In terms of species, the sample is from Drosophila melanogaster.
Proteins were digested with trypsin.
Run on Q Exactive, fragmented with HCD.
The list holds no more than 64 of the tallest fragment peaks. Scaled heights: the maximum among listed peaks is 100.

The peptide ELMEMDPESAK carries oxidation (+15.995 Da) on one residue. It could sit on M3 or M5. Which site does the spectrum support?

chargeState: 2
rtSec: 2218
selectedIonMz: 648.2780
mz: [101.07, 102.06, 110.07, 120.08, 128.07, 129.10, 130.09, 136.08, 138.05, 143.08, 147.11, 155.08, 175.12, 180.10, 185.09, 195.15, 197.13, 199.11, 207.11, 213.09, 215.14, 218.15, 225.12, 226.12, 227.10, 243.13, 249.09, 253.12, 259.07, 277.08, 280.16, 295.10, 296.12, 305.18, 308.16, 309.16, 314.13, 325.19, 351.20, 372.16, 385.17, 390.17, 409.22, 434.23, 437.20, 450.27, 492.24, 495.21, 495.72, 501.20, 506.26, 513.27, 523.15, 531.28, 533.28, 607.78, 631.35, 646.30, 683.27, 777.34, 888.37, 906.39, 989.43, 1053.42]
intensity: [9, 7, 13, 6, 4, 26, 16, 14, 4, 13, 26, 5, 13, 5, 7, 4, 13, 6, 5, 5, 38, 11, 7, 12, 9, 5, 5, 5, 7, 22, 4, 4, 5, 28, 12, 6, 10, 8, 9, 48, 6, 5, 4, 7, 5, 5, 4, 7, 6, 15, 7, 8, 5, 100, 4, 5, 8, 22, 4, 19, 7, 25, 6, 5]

The modification is located at M3, i.e. ELM(ox)EMDPESAK. It is M3, and not M5, that fits b3 at 390.17, y7 at 777.34 and y8 at 906.39.

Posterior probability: 99%
Fragment ions:
y1	147.11
y2	218.15
y3	305.18
y4	434.23
y5	531.28
y6	646.30
y7	777.34
y8	906.39
y9	1053.42
b2	243.13
b3	390.17
y1-H2O	129.10
y1-NH3	130.09
y5-H2O	513.27
y8-H2O	888.37
b2-H2O	225.12
b3-H2O	372.16
b4-H2O	501.20
a1	102.06
a2	215.14
int. DP-CO	185.09
int. PE-CO	199.11
int. DP	213.09
int. PE	227.10
int. M(ox)E-CO	249.09
int. M(ox)E-H2O	259.07
int. M(ox)E	277.08
int. PES-H2O	296.12
int. PES	314.13
int. PESA	385.17
int. M(ox)EMD	523.15